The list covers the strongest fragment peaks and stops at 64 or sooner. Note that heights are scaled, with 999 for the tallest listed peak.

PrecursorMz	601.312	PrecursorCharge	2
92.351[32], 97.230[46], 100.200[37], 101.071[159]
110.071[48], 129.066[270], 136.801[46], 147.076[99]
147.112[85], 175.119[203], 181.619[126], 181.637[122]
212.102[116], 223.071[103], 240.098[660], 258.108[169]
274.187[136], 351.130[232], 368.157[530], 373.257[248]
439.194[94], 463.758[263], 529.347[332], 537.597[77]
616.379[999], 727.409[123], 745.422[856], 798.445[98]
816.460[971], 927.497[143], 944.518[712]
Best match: EQQAESGVVVR (prob. 99%)
Modified residues: none
Elemental formula: C49H84N16O19
Calculated monoisotopic mass: 1200.6099 Da
Bond coverage: 8 of 10
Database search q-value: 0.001
Precursor neutral mass: 1200.609 Da
Residues whose order the peaks leave open: E1-Q2, G7-V8
Peak identities:
y1: 175.119
y2: 274.187
y3: 373.257
y5: 529.347
y6: 616.379
y7: 745.422
y8: 816.460
y9: 944.518
b2: 258.108
y7-H2O: 727.409
y8-H2O: 798.445
y9-NH3: 927.497
y9-H2O^2: 463.758
b2-H2O: 240.098
b3-H2O: 368.157
b4-H2O: 439.194
imm. Q: 101.071

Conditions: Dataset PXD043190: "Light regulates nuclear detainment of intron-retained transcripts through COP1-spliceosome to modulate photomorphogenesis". This sample is of Arabidopsis thaliana origin. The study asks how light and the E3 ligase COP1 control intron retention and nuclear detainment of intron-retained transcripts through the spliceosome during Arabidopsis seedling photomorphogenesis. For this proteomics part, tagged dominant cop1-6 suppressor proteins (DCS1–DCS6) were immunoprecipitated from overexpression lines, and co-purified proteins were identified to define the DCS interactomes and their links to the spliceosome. The sample: genotype: DCS1 overexpression (YFP tag); treatment: immunoprecipitation bait DCS1 (YFP tag). The sample was digested using trypsin. MS instrument: Orbitrap Fusion | fragmentation: HCD.